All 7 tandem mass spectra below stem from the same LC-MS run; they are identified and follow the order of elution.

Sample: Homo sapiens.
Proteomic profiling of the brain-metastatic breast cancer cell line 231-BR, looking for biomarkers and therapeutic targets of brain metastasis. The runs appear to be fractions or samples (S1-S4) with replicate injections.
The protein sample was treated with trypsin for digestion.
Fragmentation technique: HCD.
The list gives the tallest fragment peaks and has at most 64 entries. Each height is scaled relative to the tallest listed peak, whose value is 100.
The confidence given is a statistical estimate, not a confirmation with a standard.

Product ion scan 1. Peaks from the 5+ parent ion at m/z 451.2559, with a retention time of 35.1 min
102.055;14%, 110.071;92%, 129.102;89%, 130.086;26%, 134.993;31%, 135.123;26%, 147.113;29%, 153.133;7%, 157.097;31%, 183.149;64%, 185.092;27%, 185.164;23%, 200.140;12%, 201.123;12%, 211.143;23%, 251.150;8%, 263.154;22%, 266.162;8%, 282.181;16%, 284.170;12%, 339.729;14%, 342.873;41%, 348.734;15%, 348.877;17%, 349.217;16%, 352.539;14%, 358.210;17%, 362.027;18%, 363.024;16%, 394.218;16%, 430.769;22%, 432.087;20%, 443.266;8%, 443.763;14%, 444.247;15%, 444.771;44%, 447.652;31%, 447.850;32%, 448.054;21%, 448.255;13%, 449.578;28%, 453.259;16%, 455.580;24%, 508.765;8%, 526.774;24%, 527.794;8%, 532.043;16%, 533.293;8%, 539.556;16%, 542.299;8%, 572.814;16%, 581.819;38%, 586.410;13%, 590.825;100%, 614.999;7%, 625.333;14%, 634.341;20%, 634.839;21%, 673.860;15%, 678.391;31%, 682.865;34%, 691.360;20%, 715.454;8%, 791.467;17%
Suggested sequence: PLAKDLLHPSPEEEKRKHK - 99%
Molecular formula: C100H166N30O29; Species: Homo sapiens
Peak labels:
* 102.055 = imm E
* 110.071 = imm H
* 129.102 = y1-H2O
* 130.086 = y1-NH3
* 147.113 = y1
* 157.097 = PS-CO internal
* 183.149 = a2
* 185.092 = PS internal
* 200.140 = AK internal
* 211.143 = b2
* 251.150 = LH internal
* 263.154 = b5++
* 266.162 = y2-H2O
* 282.181 = b3
* 284.170 = y2
* 348.734 = y5++
* 358.210 = b10+++
* 394.218 = y9+++
* 444.771 = b8++
* 447.652 = precursor-H2O^5
* 447.850 = precursor-NH3^5
* 448.054 = precursor-NH3^5 13C
* 448.255 = precursor-NH3^5 13C2
* 455.580 = y11+++
* 533.293 = y8-H2O++
* 542.299 = y8++
* 581.819 = y9-H2O++
* 590.825 = y9++
* 614.999 = y15+++
* 625.333 = y10-H2O++
* 634.341 = y10++
* 634.839 = y10++ 13C
* 673.860 = y11-H2O++
* 682.865 = y11++

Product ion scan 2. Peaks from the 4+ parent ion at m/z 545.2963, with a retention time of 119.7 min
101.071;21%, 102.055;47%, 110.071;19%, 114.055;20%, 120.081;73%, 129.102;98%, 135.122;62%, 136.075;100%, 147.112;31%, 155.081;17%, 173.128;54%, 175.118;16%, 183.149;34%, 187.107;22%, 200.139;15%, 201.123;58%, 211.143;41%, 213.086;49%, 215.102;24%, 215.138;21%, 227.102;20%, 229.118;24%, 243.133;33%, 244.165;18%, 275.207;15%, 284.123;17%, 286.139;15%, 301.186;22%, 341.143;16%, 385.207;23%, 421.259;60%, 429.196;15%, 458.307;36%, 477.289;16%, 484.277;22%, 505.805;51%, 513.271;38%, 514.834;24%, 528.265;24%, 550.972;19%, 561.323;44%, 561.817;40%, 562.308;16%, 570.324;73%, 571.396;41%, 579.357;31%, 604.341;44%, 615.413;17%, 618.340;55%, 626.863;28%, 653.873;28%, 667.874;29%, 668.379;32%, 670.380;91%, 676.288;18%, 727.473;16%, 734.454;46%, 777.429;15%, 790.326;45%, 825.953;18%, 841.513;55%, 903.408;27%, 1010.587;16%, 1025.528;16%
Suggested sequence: VDIEAPDVSLEGPEGKLKGPK - 99%
Molecular formula: C96H160N24O33; Species: Homo sapiens
Peak labels:
* 102.055 = imm E
* 129.102 = y1-H2O
* 147.112 = y1
* 187.107 = a2
* 215.102 = b2
* 244.165 = y2
* 284.123 = APD internal
* 301.186 = y3
* 341.143 = GPEG internal
* 429.196 = DIEA internal
* 477.289 = y9++
* 505.805 = y10++
* 528.265 = b5
* 550.972 = y16+++
* 561.323 = y11-H2O++
* 570.324 = y11++
* 626.863 = y12++
* 670.380 = y13++
* 727.473 = y7
* 777.429 = y15++
* 825.953 = y16++
* 1010.587 = y10

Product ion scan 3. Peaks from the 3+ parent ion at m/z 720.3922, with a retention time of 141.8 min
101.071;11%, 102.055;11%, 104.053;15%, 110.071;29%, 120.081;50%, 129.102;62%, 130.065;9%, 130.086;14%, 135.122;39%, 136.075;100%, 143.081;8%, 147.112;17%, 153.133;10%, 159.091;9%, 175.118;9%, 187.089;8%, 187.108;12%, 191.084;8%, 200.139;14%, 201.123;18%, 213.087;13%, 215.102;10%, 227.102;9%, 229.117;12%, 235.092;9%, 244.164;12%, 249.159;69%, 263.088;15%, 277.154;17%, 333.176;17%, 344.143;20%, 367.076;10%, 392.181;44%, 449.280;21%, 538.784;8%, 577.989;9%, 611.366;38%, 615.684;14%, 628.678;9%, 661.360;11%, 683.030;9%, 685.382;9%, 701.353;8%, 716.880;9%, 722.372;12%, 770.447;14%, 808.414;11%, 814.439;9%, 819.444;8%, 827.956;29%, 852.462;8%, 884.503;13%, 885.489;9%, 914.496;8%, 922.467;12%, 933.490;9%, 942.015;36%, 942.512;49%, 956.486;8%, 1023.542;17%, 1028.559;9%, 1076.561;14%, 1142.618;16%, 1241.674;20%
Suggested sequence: LYDIDVAKVNTLIRPDGEK - 99%
Molecular formula: C96H159N25O31; Species: Homo sapiens
Peak labels:
* 102.055 = imm E
* 129.102 = y1-H2O
* 130.086 = y1-NH3
* 136.075 = imm Y
* 147.112 = y1
* 187.108 = DV-CO internal
* 200.139 = AK internal
* 201.123 = DI-CO internal
* 213.087 = PD internal
* 215.102 = DV internal
* 229.117 = DI internal
* 249.159 = a2
* 277.154 = b2
* 333.176 = y3
* 344.143 = DID internal
* 392.181 = b3
* 685.382 = y12++
* 701.353 = y6
* 770.447 = y14++
* 814.439 = y7
* 819.444 = y15-NH3++
* 827.956 = y15++
* 884.503 = y16++
* 933.490 = y17-NH3++
* 942.015 = y17++
* 942.512 = b17++
* 1023.542 = y18++
* 1028.559 = y9
* 1142.618 = y10
* 1241.674 = y11

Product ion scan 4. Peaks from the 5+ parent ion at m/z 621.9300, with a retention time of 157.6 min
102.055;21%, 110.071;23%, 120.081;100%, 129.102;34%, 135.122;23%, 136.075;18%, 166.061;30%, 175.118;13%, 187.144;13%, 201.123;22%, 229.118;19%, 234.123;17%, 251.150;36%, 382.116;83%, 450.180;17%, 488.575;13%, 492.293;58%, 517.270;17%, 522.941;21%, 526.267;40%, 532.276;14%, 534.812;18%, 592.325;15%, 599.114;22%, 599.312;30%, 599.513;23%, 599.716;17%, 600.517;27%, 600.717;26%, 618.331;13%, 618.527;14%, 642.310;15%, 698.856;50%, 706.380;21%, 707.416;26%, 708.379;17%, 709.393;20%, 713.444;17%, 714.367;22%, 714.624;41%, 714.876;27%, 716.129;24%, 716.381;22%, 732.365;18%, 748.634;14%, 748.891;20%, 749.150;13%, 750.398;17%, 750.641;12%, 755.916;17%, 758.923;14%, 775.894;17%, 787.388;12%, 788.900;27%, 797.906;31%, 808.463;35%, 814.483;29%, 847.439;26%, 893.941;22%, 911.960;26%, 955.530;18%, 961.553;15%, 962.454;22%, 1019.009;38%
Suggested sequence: IHAREIFDSRGNPTVEVDLFTSKGLFR as its M+1 isotope - 90%
Molecular formula: C139H218N40O41; Species: Homo sapiens
Peak labels:
* 102.055 = imm E
* 110.071 = imm H
* 120.081 = imm F
* 175.118 = y1
* 201.123 = TV internal
* 229.118 = VE internal
* 251.150 = b2
* 492.293 = y4
* 526.267 = b9-H2O++
* 532.276 = b14+++
* 534.812 = y9++
* 592.325 = y10++
* 599.114 = y26^5
* 599.312 = y26^5 13C
* 599.513 = y26^5 13C2
* 599.716 = y26^5 13C3
* 698.856 = b12++
* 706.380 = y12++
* 707.416 = y6
* 708.379 = y19+++
* 755.916 = y13++
* 788.900 = b14-H2O++
* 797.906 = b14++
* 808.463 = y7
* 847.439 = b15++
* 911.960 = b16++
* 955.530 = y8
* 1019.009 = b18++

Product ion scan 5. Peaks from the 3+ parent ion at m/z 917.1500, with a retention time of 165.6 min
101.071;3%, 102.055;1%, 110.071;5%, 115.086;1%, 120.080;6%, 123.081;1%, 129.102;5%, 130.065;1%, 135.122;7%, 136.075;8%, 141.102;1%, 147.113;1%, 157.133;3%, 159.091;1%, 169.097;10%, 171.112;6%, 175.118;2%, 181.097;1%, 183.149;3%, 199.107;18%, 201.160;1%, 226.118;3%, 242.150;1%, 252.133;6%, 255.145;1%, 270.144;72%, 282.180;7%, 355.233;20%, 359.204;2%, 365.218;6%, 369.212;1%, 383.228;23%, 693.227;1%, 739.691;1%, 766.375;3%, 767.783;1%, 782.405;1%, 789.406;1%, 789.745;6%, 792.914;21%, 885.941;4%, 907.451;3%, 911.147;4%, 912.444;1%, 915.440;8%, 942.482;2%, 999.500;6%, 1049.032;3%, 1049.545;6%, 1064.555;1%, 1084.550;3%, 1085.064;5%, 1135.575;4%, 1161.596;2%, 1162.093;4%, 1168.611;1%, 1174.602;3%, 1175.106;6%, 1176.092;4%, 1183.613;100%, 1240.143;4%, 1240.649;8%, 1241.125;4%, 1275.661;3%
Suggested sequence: TPAIPTAVNLADSRTPAAAAAMNLASPR as its M+1 isotope - 90%
Molecular formula: C117H198N36O38S; Species: Homo sapiens
Peak labels:
* 141.102 = PA-CO internal
* 169.097 = PA internal
* 171.112 = a2
* 175.118 = y1
* 181.097 = b2-H2O
* 199.107 = b2
* 242.150 = a3
* 252.133 = b3-H2O
* 255.145 = y2-NH3
* 270.144 = b3
* 282.180 = PAI internal
* 355.233 = a4
* 359.204 = y3
* 365.218 = b4-H2O
* 369.212 = PTAV internal
* 383.228 = b4
* 792.914 = y16++
* 885.941 = y18++
* 911.147 = precursor-NH3+++
* 942.482 = y19++
* 999.500 = y20++
* 1049.032 = y21++
* 1084.550 = y22++
* 1174.602 = y24-H2O++
* 1175.106 = y24-NH3++
* 1183.613 = y24++
* 1240.143 = y25++
* 1240.649 = y13
* 1275.661 = y26++

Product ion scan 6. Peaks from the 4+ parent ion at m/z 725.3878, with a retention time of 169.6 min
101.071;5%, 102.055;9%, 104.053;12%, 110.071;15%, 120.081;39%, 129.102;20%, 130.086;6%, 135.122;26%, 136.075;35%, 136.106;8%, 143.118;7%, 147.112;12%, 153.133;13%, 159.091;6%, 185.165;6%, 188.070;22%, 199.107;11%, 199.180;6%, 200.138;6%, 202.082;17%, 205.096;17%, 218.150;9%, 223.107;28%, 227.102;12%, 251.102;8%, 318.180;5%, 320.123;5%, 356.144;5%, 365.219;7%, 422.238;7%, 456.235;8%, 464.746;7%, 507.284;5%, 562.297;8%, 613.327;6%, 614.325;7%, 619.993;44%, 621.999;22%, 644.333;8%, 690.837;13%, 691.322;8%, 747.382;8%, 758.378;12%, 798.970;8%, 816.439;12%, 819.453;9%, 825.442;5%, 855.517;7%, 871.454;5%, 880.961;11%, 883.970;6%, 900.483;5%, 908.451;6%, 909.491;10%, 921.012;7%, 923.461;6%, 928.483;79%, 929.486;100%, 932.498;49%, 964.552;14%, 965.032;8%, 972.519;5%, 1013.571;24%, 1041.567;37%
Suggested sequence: ASSRLENLGIPEEELLRQQQELFAK - 90%
Molecular formula: C126H208N36O42; Species: Homo sapiens
Peak labels:
* 101.071 = imm Q
* 102.055 = imm E
* 120.081 = imm F
* 129.102 = y1-H2O
* 130.086 = y1-NH3
* 147.112 = y1
* 199.107 = PE-CO internal
* 200.138 = y2-H2O
* 218.150 = y2
* 227.102 = PE internal
* 356.144 = PEE internal
* 365.219 = y3
* 456.235 = b9-NH3++
* 464.746 = b9++
* 619.993 = y15+++
* 644.333 = b6
* 758.378 = b7
* 816.439 = y13++
* 871.454 = b8
* 880.961 = y14++
* 900.483 = a9
* 928.483 = b9
* 929.486 = y15++
* 1013.571 = a10
* 1041.567 = b10

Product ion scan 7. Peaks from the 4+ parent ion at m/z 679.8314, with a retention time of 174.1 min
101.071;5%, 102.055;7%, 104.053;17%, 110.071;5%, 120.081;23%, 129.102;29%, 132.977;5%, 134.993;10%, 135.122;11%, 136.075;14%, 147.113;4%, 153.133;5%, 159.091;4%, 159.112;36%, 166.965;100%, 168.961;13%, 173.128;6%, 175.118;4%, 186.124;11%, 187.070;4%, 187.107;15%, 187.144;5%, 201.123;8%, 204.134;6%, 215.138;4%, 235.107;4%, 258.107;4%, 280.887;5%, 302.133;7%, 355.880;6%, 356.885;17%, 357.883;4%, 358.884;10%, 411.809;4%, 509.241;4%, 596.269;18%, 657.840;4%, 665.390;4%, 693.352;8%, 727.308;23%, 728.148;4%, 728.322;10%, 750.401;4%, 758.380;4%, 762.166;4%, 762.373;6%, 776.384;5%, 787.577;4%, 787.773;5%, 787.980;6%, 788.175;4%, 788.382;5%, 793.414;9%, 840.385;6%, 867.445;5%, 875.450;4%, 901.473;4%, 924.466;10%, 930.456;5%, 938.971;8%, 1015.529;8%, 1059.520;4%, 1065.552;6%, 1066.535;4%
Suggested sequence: GKEVDNFVDKLKSEGETIMSSSMGK - 90%
Molecular formula: C114H190N30O42S2; Species: Homo sapiens
Peak labels:
* 102.055 = imm E
* 104.053 = imm M
* 120.081 = imm F
* 129.102 = y1-H2O
* 147.113 = y1
* 186.124 = b2
* 187.107 = y2-NH3
* 204.134 = y2
* 509.241 = y5
* 596.269 = y6
* 727.308 = y7
* 840.385 = y8
* 930.456 = b17-NH3++
* 938.971 = b17++